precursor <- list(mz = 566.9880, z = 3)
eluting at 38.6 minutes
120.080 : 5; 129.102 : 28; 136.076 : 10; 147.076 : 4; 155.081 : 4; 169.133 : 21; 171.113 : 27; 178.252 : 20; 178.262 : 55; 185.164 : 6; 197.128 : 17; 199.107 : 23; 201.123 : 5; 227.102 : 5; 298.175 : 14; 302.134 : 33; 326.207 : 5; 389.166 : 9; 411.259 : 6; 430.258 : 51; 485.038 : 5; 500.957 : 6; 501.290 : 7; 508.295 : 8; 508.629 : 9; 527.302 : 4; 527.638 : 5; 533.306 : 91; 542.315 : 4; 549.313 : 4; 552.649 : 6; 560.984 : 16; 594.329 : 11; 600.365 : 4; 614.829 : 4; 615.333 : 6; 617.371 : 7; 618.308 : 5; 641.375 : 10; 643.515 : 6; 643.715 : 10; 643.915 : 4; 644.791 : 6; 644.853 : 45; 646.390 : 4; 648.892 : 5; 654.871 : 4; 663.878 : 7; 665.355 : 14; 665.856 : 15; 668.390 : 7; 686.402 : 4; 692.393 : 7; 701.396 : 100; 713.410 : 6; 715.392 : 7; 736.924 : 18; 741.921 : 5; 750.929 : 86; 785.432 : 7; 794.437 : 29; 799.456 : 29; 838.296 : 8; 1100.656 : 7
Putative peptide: TPVITWRKVTKSPEG
Assignment confidence: 99%
Modifications: none
Chemical formula: C77H127N21O22
Monoisotopic mass: 1697.9465 Da
Mass error: -2.5 ppm
Explained intensity: 57%
Cleavages seen: 9 of 14
Source protein: Insulin-like growth factor-binding protein-like 1 (IGFBPL1, Q8WX77)
Location: 183-197
Taxon: Homo sapiens
Neutral mass: 1697.942 Da
Residues whose order the peaks leave open: R7-V9, T10-K11, P13-G15
Labelled peaks: 302.134 y3, 389.166 y4, 618.308 y6, 501.290 y9²⁺, 594.329 y10²⁺, 644.853 y11²⁺, 701.396 y12²⁺, 750.929 y13²⁺, 500.957 y13³⁺, 799.456 y14²⁺, 533.306 y14³⁺, 199.107 b2, 298.175 b3, 411.259 b4, 692.393 y12-H2O²⁺, 741.921 y13-H2O²⁺, 171.113 a2, 560.984 parent-H2O³⁺, 169.133 int(PV-CO), 197.128 int(PV), 201.123 int(VT), 227.102 int(PE)

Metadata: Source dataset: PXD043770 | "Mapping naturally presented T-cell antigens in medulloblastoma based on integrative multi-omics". Species: Homo sapiens. The sample: material: brain tumor tissue; clinical group: medulloblastoma; extract: HLA class II immunoprecipitation (Tü39 and L243). No protease digestion was performed before the peptides were measured. Instrument: Orbitrap Fusion Lumos, HCD.